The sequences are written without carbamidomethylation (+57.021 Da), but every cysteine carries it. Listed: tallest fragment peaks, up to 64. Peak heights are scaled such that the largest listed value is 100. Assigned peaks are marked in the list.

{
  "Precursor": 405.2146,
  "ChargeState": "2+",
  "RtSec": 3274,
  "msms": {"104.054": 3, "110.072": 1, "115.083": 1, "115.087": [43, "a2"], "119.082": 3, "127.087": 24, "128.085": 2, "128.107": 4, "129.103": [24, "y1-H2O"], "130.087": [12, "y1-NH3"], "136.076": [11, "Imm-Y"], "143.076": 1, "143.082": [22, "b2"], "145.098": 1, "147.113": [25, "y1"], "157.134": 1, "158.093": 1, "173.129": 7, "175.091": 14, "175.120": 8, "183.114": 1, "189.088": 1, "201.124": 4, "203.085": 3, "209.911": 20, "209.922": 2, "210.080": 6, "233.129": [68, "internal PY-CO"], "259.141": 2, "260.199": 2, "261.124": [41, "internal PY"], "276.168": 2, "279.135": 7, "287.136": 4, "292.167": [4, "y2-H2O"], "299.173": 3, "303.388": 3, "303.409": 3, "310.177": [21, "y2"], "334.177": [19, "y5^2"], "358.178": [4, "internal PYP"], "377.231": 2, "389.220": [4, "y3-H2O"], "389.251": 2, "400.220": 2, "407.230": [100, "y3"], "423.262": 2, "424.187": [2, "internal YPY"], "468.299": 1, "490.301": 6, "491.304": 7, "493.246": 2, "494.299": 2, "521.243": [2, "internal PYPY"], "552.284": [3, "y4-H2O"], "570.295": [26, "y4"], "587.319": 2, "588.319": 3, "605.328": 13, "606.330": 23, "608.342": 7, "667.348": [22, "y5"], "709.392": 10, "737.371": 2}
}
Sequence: AAPYPYK
P(correct): 99%
Mods: none
Molecular formula: C40H56N8O10
Monoisotopic mass: 808.4119 Da
Explained intensity: 67%
Bond coverage: 5 of 6
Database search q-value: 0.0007
Protein: NADH dehydrogenase [ubiquinone] 1 alpha subcomplex subunit 10, mitochondrial (ND-42, P91929)
Species: Drosophila melanogaster
Observed mass: 808.415 Da

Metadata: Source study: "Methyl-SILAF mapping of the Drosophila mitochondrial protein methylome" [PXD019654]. The sample comes from Drosophila melanogaster. Proteolytic enzyme: trypsin. Precursor fragmentation: HCD.